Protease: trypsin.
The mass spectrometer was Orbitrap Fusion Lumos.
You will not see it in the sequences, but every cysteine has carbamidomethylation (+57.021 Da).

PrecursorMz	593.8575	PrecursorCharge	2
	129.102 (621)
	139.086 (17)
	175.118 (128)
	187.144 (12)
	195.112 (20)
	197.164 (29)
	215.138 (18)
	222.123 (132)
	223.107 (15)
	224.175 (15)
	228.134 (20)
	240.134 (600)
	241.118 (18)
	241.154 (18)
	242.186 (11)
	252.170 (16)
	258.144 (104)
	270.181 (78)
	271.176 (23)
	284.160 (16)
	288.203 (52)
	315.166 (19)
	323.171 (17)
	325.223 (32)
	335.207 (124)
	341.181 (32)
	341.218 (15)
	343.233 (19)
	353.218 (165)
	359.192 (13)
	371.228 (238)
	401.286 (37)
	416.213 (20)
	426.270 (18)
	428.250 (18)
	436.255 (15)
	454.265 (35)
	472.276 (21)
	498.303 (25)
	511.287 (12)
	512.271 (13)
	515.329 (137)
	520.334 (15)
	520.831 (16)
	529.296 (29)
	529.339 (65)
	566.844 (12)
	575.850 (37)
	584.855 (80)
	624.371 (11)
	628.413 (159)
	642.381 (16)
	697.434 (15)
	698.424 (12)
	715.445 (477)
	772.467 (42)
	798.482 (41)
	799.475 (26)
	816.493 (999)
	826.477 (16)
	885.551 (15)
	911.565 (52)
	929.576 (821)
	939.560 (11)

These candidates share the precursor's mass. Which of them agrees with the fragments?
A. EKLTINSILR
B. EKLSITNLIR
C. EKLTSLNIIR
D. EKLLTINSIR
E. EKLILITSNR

C; EKLTSLNIIR. Number of matched b and y ions: 10 for A, 9 for B, 12 for C, 7 for D and 6 for E.

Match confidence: 99%
Identified fragments:
y1 175.118
y2 288.203
y3 401.286
y4 515.329
y5 628.413
y6 715.445
y7 816.493
y8 929.576
y9++ 529.339
b2 258.144
b3 371.228
b4 472.276
y2-NH3 271.176
y4-NH3 498.303
y6-H2O 697.434
y6-NH3 698.424
y7-H2O 798.482
y8-H2O 911.565
y9-H2O++ 520.334
y9-NH3++ 520.831
b2-H2O 240.134
b2-NH3 241.118
b3-H2O 353.218
b4-H2O 454.265
a3 343.233
p-H2O++ 584.855
int. LT-CO 187.144
int. LT 215.138
int. LN 228.134
int. KL 242.186
int. SLN 315.166
int. LNI 341.218
int. TSLN 416.213
int. SLNI 428.250